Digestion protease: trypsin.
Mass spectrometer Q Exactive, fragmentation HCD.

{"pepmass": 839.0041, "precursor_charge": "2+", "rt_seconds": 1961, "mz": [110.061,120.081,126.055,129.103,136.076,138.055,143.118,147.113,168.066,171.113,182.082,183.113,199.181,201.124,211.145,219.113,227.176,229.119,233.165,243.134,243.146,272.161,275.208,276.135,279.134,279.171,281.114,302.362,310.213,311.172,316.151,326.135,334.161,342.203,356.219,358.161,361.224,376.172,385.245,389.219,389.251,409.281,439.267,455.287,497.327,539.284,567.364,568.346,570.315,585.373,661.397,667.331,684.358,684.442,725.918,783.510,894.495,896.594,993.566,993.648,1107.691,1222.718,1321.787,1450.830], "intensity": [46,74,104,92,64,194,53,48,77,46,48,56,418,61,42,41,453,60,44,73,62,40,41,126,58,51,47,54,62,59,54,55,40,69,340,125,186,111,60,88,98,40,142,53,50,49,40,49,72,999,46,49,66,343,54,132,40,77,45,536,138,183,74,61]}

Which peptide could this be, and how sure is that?
LLEVDNPLVVPVNKK, probability 0.99

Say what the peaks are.
129.10: y1-H2O, 147.11: y1, 199.18: a2, 201.12: int EV-CO, 211.15: int PL, 227.18: b2, 229.12: int EV, 243.13: int LE, 243.15: int NK, 275.21: y2, 310.21: int PLV, 311.17: int PVN, 342.20: int LEV, 356.22: b3, 389.25: y3, 409.28: int PLVV, 439.27: int PVNK, 455.29: b4, 497.33: y9^2+, 568.35: y5-NH3, 570.32: b5, 585.37: y5, 661.40: y12^2+, 667.33: b6-NH3, 684.36: b6, 684.44: y6, 725.92: y13^2+, 783.51: y7, 894.50: b8, 896.59: y8, 993.57: b9, 993.65: y9, 1107.69: y10, 1222.72: y11, 1321.79: y12, 1450.83: y13